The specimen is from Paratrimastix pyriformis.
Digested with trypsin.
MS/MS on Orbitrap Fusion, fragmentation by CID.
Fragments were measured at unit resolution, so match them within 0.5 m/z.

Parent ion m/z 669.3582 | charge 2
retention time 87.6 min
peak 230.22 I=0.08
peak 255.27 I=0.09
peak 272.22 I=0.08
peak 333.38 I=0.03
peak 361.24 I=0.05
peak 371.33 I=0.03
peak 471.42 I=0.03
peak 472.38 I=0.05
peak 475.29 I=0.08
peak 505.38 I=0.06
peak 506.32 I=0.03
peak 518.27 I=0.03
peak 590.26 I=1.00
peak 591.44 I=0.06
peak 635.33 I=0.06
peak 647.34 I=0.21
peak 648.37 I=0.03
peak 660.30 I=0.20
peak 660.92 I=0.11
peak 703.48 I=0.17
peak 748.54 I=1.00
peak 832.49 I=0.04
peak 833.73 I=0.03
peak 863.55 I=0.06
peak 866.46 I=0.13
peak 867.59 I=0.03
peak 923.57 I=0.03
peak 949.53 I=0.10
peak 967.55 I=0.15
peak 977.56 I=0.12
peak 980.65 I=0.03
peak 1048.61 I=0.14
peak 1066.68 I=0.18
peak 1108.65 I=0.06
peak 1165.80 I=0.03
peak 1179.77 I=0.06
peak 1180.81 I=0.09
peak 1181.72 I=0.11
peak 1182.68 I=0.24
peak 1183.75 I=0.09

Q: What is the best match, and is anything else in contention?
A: {"[TMT6plex]-MNDLYTVPR": "99%"}

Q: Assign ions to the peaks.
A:
255.27 y2-NH3
272.22 y2
333.38 a1
361.24 b1
371.33 y3
472.38 y4
475.29 b2
590.26 b3
591.44 b3 13C
635.33 y5
660.30 p-H2O^2+
703.48 b4
748.54 y6
863.55 y7
866.46 b5
867.59 b5 13C
949.53 b6-H2O
967.55 b6
977.56 y8
1048.61 b7-H2O
1066.68 b7

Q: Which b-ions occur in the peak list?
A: b1, b2, b3, b4, b5, b6 and b7.